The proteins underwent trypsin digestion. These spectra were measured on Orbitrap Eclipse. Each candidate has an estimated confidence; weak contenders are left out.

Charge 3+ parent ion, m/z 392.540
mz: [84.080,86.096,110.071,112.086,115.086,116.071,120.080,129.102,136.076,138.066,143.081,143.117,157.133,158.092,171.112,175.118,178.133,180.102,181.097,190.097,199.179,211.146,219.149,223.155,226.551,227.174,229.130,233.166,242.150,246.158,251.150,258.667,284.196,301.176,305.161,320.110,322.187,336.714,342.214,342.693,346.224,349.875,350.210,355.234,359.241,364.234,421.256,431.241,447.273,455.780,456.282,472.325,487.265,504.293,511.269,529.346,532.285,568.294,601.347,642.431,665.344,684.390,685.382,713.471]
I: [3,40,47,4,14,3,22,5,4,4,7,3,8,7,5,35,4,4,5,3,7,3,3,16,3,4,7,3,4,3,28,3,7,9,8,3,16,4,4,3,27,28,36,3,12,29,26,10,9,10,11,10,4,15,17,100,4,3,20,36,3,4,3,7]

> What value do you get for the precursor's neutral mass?
Computed: 1174.598 Da. Method: (m/z − 1.00728) × 3.

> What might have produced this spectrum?
HLLM[+15.9949]PM[+15.9949]VFR - 99%

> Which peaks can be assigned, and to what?
86.10 -> immonium L/I; 110.07 -> immonium H; 112.09 -> immonium R-NH3; 120.08 -> immonium F; 158.09 -> y1-NH3; 175.12 -> y1; 199.18 -> internal LL-CO; 223.16 -> a2; 227.17 -> internal LL; 251.15 -> b2; 305.16 -> y2-NH3; 322.19 -> y2; 346.22 -> b3-H2O; 364.23 -> b3; 421.26 -> y3; 447.27 -> b4-CH4SO; 504.29 -> y4-CH4SO; 511.27 -> b4; 568.29 -> y4; 601.35 -> y5-CH4SO; 665.34 -> y5

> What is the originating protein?
Rhoptry neck protein RON3 (RON3, S8EX30), residues 1374 to 1382.

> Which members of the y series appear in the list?
y1, y2, y3, y4 and y5.

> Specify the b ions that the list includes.
b2, b3 and b4.